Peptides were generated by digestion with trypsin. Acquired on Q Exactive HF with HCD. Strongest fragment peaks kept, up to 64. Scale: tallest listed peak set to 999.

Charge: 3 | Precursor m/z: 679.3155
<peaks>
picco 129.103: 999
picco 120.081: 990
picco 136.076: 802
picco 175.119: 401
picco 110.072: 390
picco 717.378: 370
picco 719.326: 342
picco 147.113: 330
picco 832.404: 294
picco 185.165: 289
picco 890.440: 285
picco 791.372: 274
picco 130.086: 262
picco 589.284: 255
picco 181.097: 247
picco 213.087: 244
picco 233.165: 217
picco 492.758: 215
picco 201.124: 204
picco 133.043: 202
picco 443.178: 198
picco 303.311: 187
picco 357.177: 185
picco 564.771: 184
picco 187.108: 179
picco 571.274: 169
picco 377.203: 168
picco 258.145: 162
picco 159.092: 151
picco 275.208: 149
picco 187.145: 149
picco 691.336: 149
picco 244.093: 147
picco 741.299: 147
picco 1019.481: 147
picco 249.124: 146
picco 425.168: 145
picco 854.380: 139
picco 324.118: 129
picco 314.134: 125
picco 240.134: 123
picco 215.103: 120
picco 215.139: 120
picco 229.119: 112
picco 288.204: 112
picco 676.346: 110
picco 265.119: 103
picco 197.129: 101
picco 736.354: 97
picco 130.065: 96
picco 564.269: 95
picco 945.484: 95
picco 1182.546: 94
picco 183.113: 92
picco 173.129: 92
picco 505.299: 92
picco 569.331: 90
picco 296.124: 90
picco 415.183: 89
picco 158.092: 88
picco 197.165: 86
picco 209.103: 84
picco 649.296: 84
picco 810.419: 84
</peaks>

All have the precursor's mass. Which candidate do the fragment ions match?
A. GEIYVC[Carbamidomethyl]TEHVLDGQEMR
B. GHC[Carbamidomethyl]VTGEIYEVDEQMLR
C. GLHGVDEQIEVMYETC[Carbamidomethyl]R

Option B. Matched fragment ions of the b and y series: 1 for A, 9 for B and 3 for C.

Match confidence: 99%
Ion assignments:
Imm-H	110.07
Imm-C(cam)	133.04
Imm-Y	136.08
y_1-NH3	158.09
y_1	175.12
int(VTG-H2O)	240.13
int(VTG)	258.15
y_2	288.20
y_5	676.35
b_7	741.30
y_6	791.37
y_14-H2O 2+	832.40
b_8	854.38
y_7	890.44
y_8	1019.48
y_9	1182.55